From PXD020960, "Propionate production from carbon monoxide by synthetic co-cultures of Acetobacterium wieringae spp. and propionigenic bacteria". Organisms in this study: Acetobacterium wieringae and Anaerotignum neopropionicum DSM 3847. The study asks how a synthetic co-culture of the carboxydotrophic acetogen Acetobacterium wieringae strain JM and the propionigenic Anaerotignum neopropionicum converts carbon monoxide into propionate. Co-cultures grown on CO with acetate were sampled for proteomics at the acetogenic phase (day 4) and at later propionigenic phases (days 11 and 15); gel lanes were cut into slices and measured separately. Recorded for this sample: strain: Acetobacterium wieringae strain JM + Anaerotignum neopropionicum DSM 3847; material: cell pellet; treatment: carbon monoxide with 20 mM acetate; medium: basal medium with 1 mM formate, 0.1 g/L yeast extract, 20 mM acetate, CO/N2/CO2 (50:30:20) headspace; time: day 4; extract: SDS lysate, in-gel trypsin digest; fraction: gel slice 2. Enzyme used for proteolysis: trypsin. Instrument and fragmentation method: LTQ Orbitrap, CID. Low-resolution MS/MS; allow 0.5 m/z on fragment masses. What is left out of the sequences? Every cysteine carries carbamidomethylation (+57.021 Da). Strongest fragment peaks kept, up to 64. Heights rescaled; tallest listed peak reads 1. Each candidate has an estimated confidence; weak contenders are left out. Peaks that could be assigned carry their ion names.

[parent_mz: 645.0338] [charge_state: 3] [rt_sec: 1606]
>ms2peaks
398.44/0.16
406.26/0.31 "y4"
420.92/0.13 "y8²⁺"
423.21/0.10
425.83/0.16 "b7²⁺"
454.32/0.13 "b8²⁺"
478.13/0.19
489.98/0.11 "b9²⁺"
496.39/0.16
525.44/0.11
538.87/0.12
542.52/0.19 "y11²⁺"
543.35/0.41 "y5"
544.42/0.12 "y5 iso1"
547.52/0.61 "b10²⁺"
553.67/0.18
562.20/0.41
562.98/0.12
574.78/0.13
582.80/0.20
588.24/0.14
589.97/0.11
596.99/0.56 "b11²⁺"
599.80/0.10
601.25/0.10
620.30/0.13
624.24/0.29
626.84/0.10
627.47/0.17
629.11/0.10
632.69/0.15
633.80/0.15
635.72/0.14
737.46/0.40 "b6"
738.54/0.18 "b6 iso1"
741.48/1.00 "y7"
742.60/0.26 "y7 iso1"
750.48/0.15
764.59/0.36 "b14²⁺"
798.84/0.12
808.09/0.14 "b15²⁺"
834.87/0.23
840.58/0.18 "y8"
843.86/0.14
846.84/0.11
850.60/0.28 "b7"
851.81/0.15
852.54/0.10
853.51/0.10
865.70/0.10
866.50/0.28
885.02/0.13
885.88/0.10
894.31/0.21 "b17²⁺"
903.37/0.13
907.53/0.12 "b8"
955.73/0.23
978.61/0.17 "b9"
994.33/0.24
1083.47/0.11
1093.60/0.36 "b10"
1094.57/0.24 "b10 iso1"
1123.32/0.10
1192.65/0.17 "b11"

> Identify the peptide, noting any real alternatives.
LQRPLELGADVVVHSATK
Match probability: 0.99
Also possible: none